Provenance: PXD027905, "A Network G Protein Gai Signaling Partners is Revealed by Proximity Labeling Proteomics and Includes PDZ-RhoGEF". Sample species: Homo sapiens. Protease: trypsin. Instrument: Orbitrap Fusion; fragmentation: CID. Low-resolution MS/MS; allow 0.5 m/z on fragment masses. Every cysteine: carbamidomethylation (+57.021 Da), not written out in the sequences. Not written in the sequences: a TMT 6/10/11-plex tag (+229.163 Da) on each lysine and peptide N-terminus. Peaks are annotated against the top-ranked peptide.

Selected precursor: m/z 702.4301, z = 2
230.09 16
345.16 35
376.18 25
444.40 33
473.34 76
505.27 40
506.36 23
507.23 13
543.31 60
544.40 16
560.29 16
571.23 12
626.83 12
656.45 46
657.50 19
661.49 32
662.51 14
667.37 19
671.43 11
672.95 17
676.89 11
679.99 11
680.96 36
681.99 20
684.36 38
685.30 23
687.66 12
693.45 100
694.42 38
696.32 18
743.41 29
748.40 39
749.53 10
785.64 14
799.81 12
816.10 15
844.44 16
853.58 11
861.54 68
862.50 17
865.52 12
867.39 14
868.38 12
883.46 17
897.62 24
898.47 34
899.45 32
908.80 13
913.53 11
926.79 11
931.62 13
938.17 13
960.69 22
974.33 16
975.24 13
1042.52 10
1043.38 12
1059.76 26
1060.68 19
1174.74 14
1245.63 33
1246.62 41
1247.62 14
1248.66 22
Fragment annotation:
m/z 376.18: y1
m/z 473.34: y2
m/z 560.29: y3
m/z 661.49: y4
m/z 748.40: y5
m/z 861.54: y6
m/z 960.69: y7
m/z 1059.76: y8
m/z 345.16: b1
m/z 444.40: b2
m/z 543.31: b3
m/z 656.45: b4
m/z 743.41: b5
m/z 844.44: b6
m/z 931.62: b7
m/z 913.53: b7-H2O
m/z 693.45: prec-H2O++
m/z 544.40: b3 iso1
m/z 657.50: b4 iso1
m/z 662.51: y4 iso1
m/z 749.53: y5 iso1
m/z 862.50: y6 iso1
m/z 1060.68: y8 iso1
Rank 1: DVVLSTSPK (very strong, 99%)
PTMs: only the fixed ones | Theoretical neutral mass: 1402.8437 Da | Error: +1.4 ppm | Explained intensity: 49% | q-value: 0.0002 | From protein: Ubiquitin carboxyl-terminal hydrolase 36 (USP36, Q9P275) | Protein's organism: Homo sapiens | Observed mass: 1402.846 Da